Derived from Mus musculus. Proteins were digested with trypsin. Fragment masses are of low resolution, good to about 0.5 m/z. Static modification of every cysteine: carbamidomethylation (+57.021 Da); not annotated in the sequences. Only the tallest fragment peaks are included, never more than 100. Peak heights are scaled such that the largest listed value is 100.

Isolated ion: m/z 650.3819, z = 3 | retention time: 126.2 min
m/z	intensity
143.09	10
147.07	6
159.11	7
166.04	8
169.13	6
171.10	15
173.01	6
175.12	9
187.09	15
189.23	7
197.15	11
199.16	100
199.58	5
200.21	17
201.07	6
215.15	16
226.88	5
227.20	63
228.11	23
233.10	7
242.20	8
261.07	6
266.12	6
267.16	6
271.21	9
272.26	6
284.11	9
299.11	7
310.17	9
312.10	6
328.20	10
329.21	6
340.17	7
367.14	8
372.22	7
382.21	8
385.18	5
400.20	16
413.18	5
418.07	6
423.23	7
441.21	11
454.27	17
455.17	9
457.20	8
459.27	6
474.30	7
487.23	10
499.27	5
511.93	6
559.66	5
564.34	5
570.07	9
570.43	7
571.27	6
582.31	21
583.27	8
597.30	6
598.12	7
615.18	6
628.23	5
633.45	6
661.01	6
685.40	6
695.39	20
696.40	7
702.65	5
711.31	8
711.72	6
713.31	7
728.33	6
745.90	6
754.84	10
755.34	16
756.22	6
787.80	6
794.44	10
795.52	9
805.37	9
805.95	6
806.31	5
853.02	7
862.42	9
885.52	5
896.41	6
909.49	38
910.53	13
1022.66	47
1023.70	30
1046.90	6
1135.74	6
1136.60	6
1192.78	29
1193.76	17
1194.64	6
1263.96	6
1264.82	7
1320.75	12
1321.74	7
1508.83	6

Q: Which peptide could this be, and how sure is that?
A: LLLTSTGAGIIDVIKSGYK, 99%

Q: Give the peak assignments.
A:
147.07 → y1
199.16 → a2
227.20 → b2
310.17 → y2
340.17 → b3
367.14 → y3
441.21 → b4 or y13(3+)
454.27 → y4
564.34 → y5-18
582.31 → y5
583.27 → y5 M+1
661.01 → y13(2+)
695.39 → y6
696.40 → y6 M+1
711.31 → y14(2+)
755.34 → y15(2+)
794.44 → y7
805.37 → y16(2+)
862.42 → y17(2+)
909.49 → y8
910.53 → y8 M+1
1022.66 → y9
1023.70 → y9 M+1
1135.74 → y10
1192.78 → y11
1193.76 → y11 M+1
1320.75 → y13
1321.74 → y13 M+1
1508.83 → y15

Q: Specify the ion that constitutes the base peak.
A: The signal at m/z 199.16 is annotated a2: the first 2 residues (LL), charge 1+, minus CO.

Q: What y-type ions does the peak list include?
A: y1, y2, y3, y4, y5, y6, y7, y8, y9, y10, y11, y13, y14, y15, y16 and y17.

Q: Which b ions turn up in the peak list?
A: b2 and b3.

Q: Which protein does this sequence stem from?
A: Chitinase-like protein 3 (Chil3, O35744), residues 178 to 196.